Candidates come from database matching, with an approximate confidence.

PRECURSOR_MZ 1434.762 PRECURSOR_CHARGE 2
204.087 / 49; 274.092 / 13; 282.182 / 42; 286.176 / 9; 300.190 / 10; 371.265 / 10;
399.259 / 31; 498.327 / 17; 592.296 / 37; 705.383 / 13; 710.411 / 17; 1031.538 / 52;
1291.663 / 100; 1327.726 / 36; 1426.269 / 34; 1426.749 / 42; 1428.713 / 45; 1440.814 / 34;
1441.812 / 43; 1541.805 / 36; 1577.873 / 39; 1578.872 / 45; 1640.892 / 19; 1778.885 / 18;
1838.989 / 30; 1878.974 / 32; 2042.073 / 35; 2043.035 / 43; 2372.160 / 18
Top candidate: ISVVVETVYTHVLHPYPTQITQSEK, 99%
Modifications: none
Monoisotopic mass: 2867.5069 Da
Share of listed intensity explained: 78%
Protein match: Dolichyl-diphosphooligosaccharide--protein glycosyltransferase subunit 1 (Rpn1, Q91YQ5)
Measured neutral mass: 2867.509 Da
Assignments: 1291.663 is y11 | 1031.538 is y9 | 1578.872 is b14 isotope | 1428.713 is y12 | 1441.812 is b13 isotope | 282.182 is b3-18 | 1577.873 is b14 | 592.296 is y5 | 1541.805 is y13 | 1327.726 is b12 | 2042.073 is y17 | 1440.814 is b13 | 1426.269 is parent-17^2 | 1878.974 is y16 | 399.259 is b4 | 1640.892 is y14 | 710.411 is b7-18 | 498.327 is b5 | 705.383 is y6 | 371.265 is a4 | 300.190 is b3 | 286.176 is internal-SVV

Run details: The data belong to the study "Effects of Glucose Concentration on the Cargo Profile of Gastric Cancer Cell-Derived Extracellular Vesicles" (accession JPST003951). The material is from Mus musculus. Experimental condition: strain: GAN-KP gastric cancer cells; material: extracellular vesicles from conditioned medium. Peptides were generated by digestion with trypsin. The mass spectrometer was Q Exactive.